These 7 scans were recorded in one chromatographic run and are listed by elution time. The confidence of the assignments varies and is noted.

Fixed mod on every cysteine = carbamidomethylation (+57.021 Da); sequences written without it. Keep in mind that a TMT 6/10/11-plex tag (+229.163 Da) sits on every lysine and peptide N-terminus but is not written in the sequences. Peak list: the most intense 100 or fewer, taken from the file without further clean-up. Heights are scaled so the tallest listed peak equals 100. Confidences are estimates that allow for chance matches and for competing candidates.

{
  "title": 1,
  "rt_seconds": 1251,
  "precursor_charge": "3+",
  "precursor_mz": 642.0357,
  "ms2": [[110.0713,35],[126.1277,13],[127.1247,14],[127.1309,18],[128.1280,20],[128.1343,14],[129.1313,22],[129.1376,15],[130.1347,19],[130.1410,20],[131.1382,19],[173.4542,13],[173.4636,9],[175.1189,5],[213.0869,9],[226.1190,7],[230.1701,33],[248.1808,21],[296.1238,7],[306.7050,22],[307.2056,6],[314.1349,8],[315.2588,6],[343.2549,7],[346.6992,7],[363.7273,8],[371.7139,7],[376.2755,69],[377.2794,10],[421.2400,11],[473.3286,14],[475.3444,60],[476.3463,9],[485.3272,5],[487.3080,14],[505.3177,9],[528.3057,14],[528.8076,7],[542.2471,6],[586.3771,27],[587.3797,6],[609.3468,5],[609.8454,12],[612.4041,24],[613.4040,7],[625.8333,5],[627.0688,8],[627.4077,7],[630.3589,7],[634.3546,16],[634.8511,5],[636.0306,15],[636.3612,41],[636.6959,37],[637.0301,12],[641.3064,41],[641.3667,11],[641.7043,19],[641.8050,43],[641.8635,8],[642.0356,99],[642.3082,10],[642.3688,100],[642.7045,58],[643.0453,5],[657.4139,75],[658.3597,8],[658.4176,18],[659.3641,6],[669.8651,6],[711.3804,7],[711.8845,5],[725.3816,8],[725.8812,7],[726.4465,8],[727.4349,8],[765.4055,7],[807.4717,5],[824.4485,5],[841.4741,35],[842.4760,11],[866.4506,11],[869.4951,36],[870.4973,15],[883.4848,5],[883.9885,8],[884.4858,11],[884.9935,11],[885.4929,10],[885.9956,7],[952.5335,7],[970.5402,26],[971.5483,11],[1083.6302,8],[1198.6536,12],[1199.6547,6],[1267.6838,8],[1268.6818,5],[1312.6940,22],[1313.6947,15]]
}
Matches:
  IGSVAPDTIN(+0.98)NHVK: probable
  IGSVAPDTINN(+0.98)HVK: unlikely
The doubt is over which residue is modified.
Ion assignments (first sequence):
ion	m/z
imm(H)	110.0713
tag reporter	126.1277
tag reporter	127.1247
tag reporter	127.1309
tag reporter	128.1280
tag reporter	128.1343
tag reporter	129.1313
tag reporter	129.1376
tag reporter	130.1347
tag reporter	130.1410
tag reporter	131.1382
int PD	213.0869
intact tag	230.1701
int PDT-18	296.1238
y3^2	306.7050
y3^2 M+1	307.2056
int PDT	314.1349
a1	315.2588
b1	343.2549
y4^2	363.7273
y1	376.2755
y1 M+1	377.2794
y5^2	421.2400
y2	475.3444
y2 M+1	476.3463
b3	487.3080
y7^2	528.3057
y7^2 M+1	528.8076
int PDTIN(+0.98)	542.2471
b4	586.3771
b4 M+1	587.3797
y3	612.4041
y3 M+1	613.4040
y9-17^2	625.8333
parent-18^3	636.0306
parent-17^3	636.3612
parent-17^3 M+1	636.6959
parent-17^3 M+2	637.0301
parent^3	642.0356
parent^3 M+1	642.3688
parent^3 M+2	642.7045
b5	657.4139
b5 M+1	658.4176
y10^2	669.8651
b12^2	725.3816
b12^2 M+1	725.8812
y4	726.4465
y5-17	824.4485
y5	841.4741
y5 M+1	842.4760
b7	869.4951
b7 M+1	870.4973
b8-18	952.5335
b8	970.5402
b8 M+1	971.5483
b9	1083.6302
b10	1198.6536
b10 M+1	1199.6547
y9	1267.6838
y9 M+1	1268.6818
b11	1312.6940
b11 M+1	1313.6947

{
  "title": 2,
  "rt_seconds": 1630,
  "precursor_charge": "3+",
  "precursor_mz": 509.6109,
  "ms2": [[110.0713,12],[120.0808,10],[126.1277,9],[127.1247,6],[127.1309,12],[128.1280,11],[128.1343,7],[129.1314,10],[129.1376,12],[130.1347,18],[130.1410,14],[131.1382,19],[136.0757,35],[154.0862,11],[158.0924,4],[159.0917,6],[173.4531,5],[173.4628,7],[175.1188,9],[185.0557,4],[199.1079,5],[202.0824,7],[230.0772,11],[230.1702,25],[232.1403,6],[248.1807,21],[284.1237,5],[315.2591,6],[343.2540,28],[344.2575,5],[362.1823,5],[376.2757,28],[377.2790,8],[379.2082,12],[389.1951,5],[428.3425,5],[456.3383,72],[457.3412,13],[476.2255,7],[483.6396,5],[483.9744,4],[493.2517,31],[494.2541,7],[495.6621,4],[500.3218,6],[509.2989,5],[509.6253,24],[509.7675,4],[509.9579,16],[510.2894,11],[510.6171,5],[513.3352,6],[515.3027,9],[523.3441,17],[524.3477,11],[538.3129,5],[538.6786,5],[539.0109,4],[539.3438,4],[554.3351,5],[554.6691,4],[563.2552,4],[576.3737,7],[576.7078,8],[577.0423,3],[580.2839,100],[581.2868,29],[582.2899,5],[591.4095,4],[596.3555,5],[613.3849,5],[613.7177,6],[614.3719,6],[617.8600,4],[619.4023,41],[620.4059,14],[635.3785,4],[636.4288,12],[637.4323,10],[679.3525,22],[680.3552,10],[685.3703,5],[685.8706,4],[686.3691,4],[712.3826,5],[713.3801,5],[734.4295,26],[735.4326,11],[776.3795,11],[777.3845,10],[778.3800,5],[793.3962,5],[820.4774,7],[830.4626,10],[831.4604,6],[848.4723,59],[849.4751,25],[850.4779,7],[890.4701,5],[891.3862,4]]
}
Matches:
  LLYN(+0.98)NVSNFGR: confident
Ion assignments:
ion	m/z
imm(F)	120.0808
tag reporter	126.1277
tag reporter	127.1247
tag reporter	127.1309
tag reporter	128.1280
tag reporter	128.1343
tag reporter	129.1314
tag reporter	129.1376
tag reporter	130.1347
tag reporter	130.1410
tag reporter	131.1382
imm(Y)	136.0757
y1-17	158.0924
y1	175.1188
int SN	202.0824
int N(+0.98)N	230.0772
intact tag	230.1702
y2	232.1403
a1	315.2591
b1	343.2540
b1 M+1	344.2575
y3-17	362.1823
y3	379.2082
a2	428.3425
b2	456.3383
b2 M+1	457.3412
y4-17	476.2255
y4	493.2517
y4 M+1	494.2541
y5-17	563.2552
y5	580.2839
y5 M+1	581.2868
y5 M+2	582.2899
a3	591.4095
b3	619.4023
b3 M+1	620.4059
y6	679.3525
y6 M+1	680.3552
b4	734.4295
b4 M+1	735.4326
y7	793.3962
a5	820.4774
b5-18	830.4626
b5-18 M+1	831.4604
b5	848.4723
b5 M+1	849.4751
b5 M+2	850.4779

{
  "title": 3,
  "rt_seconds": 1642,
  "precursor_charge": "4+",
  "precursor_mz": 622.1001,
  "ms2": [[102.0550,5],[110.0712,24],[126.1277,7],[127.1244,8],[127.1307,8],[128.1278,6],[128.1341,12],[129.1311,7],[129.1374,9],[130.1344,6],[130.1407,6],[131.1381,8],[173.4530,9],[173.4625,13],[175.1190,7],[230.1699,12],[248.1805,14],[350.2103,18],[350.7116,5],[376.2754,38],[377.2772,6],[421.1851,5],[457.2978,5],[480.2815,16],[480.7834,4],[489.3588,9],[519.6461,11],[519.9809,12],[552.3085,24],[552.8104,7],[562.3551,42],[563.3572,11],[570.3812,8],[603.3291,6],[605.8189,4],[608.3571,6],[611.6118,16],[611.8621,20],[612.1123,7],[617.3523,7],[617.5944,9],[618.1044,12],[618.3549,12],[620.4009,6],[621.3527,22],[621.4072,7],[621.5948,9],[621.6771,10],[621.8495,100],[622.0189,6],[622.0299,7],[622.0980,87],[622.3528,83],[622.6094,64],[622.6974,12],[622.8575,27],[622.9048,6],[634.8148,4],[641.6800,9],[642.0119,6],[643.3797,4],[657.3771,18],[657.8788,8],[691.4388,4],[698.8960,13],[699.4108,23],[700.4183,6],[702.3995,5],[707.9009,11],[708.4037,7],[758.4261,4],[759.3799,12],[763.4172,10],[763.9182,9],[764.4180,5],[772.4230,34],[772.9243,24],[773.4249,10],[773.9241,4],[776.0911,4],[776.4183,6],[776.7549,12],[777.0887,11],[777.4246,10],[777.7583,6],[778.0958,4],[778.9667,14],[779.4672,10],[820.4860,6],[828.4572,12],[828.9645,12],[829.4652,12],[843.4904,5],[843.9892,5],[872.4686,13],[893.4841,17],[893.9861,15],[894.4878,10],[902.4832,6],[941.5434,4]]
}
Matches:
  KEAGDSGPLTELEHWK at M+1: confident
Ion assignments:
ion	m/z
imm(E)	102.0550
imm(H)	110.0712
tag reporter	126.1277
tag reporter	127.1244
tag reporter	127.1307
tag reporter	128.1278
tag reporter	128.1341
tag reporter	129.1311
tag reporter	129.1374
tag reporter	130.1344
tag reporter	130.1407
tag reporter	131.1381
intact tag	230.1699
y3^2	350.2103
y3^2 M+1	350.7116
y1	376.2754
y1 M+1	377.2772
b5^2	480.2815
b5^2 M+1	480.7834
b7^2	552.3085
b7^2 M+1	552.8104
y2	562.3551
y2 M+1	563.3572
parent-17^4	617.5944
parent^4	621.8495
parent^4 M+1	622.0980
parent^4 M+2	622.3528
parent^4 M+3	622.6094
b14^3	641.6800
b14^3 M+1	642.0119
b9^2	657.3771
b9^2 M+1	657.8788
b10-18^2	698.8960
y3	699.4108
y3 M+1	700.4183
b10^2	707.9009
b10^2 M+1	708.4037
y11^2	763.4172
y11^2 M+1	763.9182
y11^2 M+2	764.4180
b11^2	772.4230
b11^2 M+1	772.9243
b11^2 M+2	773.4249
b11^2 M+3	773.9241
y4	828.4572
y4 M+1	829.4652
b13^2	893.4841
b13^2 M+1	893.9861
b13^2 M+2	894.4878
y5	941.5434

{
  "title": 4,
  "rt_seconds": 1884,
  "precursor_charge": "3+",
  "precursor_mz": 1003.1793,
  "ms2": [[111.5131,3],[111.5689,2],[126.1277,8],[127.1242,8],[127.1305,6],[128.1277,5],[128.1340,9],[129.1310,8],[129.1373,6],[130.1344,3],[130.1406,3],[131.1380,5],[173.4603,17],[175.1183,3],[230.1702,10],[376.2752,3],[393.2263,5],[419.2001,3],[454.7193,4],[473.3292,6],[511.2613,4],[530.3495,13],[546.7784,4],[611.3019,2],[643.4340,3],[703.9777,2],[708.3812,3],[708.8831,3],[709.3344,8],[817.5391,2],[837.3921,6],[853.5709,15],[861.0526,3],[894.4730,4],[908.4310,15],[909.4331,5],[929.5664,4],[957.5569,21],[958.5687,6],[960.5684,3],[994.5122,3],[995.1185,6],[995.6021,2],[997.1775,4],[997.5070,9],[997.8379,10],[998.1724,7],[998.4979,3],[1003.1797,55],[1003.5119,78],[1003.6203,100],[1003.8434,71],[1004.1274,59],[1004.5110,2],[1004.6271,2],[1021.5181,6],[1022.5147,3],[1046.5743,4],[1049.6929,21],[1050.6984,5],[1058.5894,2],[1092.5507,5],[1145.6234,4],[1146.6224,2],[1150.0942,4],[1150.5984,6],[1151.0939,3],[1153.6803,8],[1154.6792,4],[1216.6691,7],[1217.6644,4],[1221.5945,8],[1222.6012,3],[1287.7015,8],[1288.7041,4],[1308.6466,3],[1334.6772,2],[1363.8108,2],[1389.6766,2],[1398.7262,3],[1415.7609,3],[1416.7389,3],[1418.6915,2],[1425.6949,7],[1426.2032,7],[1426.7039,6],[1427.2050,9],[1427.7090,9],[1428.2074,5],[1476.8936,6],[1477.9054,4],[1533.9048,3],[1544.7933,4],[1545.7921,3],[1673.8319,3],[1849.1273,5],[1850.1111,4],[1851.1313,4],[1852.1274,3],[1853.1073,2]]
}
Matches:
  YSNDGAALAELEEQAASAN(-17.03)KPNFR: possible
  YSNDGAALAELEEQAASANKPN(-17.03)FR: unlikely
The doubt is over which residue is modified.
Ion assignments (first sequence):
ion	m/z
tag reporter	126.1277
tag reporter	127.1242
tag reporter	127.1305
tag reporter	128.1277
tag reporter	128.1340
tag reporter	129.1310
tag reporter	129.1373
tag reporter	130.1344
tag reporter	130.1406
tag reporter	131.1380
y1	175.1183
intact tag	230.1702
y3-17	419.2001
y11^2	708.3812
y11^2 M+1	708.8831
b4	709.3344
b6	837.3921
b7	908.4310
b7 M+1	909.4331
parent-18^3	997.1775
parent-17^3	997.5070
parent-17^3 M+1	997.8379
parent-17^3 M+2	998.1724
parent-17^3 M+3	998.4979
parent^3	1003.1797
parent^3 M+1	1003.5119
parent^3 M+2	1003.8434
b8	1021.5181
b8 M+1	1022.5147
y7	1058.5894
b9	1092.5507
y8	1145.6234
y8 M+1	1146.6224
y20^2	1150.0942
y20^2 M+1	1150.5984
y20^2 M+2	1151.0939
y9	1216.6691
y9 M+1	1217.6644
b10	1221.5945
b10 M+1	1222.6012
y10	1287.7015
y10 M+1	1288.7041
b11	1334.6772
y11-17	1398.7262
y11	1415.7609
y12	1544.7933
y12 M+1	1545.7921
y13	1673.8319

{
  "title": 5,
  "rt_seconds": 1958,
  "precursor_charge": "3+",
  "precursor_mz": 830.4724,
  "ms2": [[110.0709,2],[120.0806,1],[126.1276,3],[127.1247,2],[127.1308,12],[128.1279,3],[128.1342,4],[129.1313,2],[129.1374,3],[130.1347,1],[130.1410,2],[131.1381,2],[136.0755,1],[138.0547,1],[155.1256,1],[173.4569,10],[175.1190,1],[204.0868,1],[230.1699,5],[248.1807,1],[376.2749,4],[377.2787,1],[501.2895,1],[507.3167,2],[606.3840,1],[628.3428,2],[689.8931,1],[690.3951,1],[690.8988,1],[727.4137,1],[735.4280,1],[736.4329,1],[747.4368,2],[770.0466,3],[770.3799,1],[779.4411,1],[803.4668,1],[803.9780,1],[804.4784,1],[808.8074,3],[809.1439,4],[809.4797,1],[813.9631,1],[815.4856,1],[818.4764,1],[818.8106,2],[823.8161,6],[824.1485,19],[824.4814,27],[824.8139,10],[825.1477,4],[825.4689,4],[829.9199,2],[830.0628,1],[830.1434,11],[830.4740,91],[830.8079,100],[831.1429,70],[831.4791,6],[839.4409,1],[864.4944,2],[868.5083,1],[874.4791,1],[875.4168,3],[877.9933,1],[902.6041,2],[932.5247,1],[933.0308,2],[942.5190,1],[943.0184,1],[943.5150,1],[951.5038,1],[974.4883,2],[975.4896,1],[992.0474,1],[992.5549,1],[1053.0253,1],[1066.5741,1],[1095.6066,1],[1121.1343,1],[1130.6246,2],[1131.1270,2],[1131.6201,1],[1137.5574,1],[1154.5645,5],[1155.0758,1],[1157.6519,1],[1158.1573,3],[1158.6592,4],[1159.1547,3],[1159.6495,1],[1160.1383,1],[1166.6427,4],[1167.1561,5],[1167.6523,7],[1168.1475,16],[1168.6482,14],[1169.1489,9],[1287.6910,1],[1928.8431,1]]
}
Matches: none found

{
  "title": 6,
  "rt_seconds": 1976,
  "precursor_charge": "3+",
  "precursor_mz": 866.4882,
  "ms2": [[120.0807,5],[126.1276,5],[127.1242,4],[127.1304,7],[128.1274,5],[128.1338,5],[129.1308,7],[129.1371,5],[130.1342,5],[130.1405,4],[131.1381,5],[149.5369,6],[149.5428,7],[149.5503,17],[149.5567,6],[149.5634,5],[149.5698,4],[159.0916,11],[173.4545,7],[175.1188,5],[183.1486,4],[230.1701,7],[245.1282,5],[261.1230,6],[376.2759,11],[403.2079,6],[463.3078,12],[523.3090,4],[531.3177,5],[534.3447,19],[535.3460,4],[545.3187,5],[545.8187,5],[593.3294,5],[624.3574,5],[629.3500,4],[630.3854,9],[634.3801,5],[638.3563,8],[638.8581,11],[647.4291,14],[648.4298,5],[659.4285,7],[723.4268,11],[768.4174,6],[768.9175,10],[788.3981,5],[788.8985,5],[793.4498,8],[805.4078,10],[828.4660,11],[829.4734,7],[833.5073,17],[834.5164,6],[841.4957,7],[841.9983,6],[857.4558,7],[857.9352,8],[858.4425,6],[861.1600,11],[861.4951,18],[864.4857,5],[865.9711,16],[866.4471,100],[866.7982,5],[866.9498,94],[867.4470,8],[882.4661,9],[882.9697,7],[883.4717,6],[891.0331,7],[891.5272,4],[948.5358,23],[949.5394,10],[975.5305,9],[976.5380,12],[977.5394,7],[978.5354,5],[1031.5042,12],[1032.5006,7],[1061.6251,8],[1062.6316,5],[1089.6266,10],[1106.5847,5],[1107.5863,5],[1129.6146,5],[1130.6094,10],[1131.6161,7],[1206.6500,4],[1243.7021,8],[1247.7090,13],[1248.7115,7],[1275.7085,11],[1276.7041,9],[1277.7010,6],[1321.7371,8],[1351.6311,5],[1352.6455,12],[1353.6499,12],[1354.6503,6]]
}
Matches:
  RPGIYTATWPYLN(+0.98)WIASK at M+1: probable
Ion assignments:
ion	m/z
tag reporter	126.1276
tag reporter	127.1242
tag reporter	127.1304
tag reporter	128.1274
tag reporter	128.1338
tag reporter	129.1308
tag reporter	129.1371
tag reporter	130.1342
tag reporter	130.1405
tag reporter	131.1381
imm(W)	159.0916
intact tag	230.1701
y1	376.2759
y2	463.3078
y7^2	531.3177
y3	534.3447
y3 M+1	535.3460
b8^2	545.3187
b8^2 M+1	545.8187
b9-18^2	629.3500
b9^2	638.3563
b9^2 M+1	638.8581
y4	647.4291
y4 M+1	648.4298
b11^2	768.4174
b11^2 M+1	768.9175
int PYLN(+0.98)WI	788.3981
y5	833.5073
y5 M+1	834.5164
b13^2	882.4661
b13^2 M+1	882.9697
b13^2 M+2	883.4717
y6	948.5358
y6 M+1	949.5394
y7	1061.6251
y7 M+1	1062.6316
b8	1089.6266
a9	1247.7090
a9 M+1	1248.7115
b9	1275.7085
b9 M+1	1276.7041
b9 M+2	1277.7010
y9	1321.7371

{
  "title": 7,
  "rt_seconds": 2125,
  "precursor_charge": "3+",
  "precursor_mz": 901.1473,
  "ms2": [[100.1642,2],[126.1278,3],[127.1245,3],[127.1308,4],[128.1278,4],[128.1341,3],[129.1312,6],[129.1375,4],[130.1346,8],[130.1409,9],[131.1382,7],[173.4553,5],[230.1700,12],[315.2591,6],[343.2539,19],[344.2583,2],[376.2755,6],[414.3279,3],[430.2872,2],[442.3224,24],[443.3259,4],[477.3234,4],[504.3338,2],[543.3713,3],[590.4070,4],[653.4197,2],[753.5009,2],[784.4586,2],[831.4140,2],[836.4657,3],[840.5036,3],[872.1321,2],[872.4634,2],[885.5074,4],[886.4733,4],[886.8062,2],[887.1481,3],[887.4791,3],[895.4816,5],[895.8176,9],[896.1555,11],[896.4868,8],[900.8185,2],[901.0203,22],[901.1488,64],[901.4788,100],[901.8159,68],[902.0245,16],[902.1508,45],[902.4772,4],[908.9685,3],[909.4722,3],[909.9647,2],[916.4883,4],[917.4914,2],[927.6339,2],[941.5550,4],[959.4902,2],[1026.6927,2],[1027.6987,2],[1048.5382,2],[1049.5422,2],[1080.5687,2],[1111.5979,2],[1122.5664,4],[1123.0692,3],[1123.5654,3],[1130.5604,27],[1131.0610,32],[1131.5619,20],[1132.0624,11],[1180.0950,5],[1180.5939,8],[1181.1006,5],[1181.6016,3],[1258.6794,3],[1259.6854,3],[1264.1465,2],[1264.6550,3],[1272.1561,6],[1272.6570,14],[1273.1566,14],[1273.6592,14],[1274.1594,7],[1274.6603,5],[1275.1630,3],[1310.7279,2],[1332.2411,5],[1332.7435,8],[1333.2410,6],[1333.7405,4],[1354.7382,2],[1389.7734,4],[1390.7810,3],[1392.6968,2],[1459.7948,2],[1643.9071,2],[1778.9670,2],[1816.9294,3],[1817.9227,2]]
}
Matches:
  LVPNMTPEVVGEQVTSYLTK with a calcium ion in place of two protons (+37.947 Da) (unlocalised): probable
Ion assignments:
ion	m/z
tag reporter	126.1278
tag reporter	127.1245
tag reporter	127.1308
tag reporter	128.1278
tag reporter	128.1341
tag reporter	129.1312
tag reporter	129.1375
tag reporter	130.1346
tag reporter	130.1409
tag reporter	131.1382
intact tag	230.1700
a1	315.2591
b1	343.2539
b1 M+1	344.2583
y1	376.2755
a2	414.3279
b2	442.3224
b2 M+1	443.3259
y2	477.3234
y3	590.4070
b4	653.4197
b5	784.4586
y5	840.5036
b6	885.5074
parent-17^3	895.4816
parent-17^3 M+1	895.8176
parent-17^3 M+2	896.1555
parent-17^3 M+3	896.4868
parent^3	901.1488
parent^3 M+1	901.4788
parent^3 M+2	901.8159
parent^3 M+3	902.1508
y14^2	908.9685
y14^2 M+1	909.4722
y6	941.5550
y15^2	959.4902
b8	1111.5979
y18^2	1130.5604
y18^2 M+1	1131.0610
y18^2 M+2	1131.5619
y18^2 M+3	1132.0624
y19^2	1180.0950
y19^2 M+1	1180.5939
y19^2 M+2	1181.1006
y19^2 M+3	1181.6016
y10	1392.6968
y14	1816.9294
y14 M+1	1817.9227

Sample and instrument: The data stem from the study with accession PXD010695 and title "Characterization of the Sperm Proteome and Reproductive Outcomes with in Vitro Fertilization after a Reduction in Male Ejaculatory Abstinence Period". Sample from Homo sapiens. Experimental condition: material: sperm from semen; clinical group: normal. The protease used was trypsin. Spectra from Orbitrap Fusion, fragmentation method HCD.